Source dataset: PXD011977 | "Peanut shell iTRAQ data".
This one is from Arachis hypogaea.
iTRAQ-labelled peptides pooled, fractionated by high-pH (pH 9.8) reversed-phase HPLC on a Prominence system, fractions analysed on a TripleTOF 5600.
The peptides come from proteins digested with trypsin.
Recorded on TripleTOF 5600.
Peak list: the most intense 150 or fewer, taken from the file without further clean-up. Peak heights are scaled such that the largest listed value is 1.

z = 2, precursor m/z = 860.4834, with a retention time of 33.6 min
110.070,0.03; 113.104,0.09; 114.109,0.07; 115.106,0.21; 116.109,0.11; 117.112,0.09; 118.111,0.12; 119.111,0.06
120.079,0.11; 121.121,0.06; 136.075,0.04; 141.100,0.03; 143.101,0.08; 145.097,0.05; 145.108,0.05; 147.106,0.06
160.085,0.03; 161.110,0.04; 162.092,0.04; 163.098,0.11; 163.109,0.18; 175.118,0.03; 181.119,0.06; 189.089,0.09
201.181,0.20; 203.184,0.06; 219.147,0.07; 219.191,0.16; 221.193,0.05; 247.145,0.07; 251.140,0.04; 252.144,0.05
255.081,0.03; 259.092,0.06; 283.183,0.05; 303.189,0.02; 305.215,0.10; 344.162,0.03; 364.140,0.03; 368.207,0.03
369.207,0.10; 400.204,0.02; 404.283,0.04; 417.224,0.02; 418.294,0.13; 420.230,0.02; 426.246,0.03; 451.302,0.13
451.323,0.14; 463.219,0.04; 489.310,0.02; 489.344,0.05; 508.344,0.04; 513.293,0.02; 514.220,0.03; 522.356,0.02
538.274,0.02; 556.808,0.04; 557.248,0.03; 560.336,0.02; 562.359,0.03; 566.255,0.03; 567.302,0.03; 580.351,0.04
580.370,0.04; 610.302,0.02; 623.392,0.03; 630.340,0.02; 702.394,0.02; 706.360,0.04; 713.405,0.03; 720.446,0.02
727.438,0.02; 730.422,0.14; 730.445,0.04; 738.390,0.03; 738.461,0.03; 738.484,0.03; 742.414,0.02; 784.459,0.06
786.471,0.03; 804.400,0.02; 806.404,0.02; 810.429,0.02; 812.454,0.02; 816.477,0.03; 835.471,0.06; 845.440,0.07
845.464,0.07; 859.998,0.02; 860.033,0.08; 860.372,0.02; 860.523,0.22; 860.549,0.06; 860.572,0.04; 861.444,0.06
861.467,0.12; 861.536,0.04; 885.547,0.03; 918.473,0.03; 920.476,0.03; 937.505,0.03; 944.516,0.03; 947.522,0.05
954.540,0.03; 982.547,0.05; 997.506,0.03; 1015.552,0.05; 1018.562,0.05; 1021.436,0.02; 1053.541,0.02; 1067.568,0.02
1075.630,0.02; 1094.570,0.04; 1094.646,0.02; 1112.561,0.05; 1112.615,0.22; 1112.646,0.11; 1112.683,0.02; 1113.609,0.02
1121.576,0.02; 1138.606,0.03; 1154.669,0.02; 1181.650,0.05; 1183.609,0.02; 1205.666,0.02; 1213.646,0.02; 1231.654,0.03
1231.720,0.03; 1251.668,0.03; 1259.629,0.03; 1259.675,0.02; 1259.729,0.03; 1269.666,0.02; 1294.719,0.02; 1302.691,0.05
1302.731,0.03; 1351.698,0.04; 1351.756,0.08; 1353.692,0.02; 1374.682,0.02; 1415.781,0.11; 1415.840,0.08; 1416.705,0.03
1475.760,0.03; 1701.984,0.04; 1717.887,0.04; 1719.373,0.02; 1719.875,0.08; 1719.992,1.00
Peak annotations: 451.323 y1, 738.461 y4, 885.547 y5, 1231.654 y8, 1302.691 y9, 418.294 b1, 489.344 b2, 835.471 b5, 982.547 b6, 1269.666 b9, 1213.646 y8-H2O, 1138.606 b8-H2O, 1251.668 b9-H2O, 954.540 a6, 305.215 whole tag, 113.104 tag reporter, 114.109 tag reporter, 115.106 tag reporter, 116.109 tag reporter, 117.112 tag reporter, 118.111 tag reporter, 119.111 tag reporter, 121.121 tag reporter
Sequence: [+304.2054]-LANTMFSSLK[+304.2054] (90%)
Modifications: an iTRAQ 8-plex tag on the N-terminus and an iTRAQ 8-plex tag on K10
Monoisotopic mass: 1718.9851 Da
Error: -19.1 ppm
Intensity explained: 19%
Bond coverage: 5 of 9
Measured neutral mass: 1718.952 Da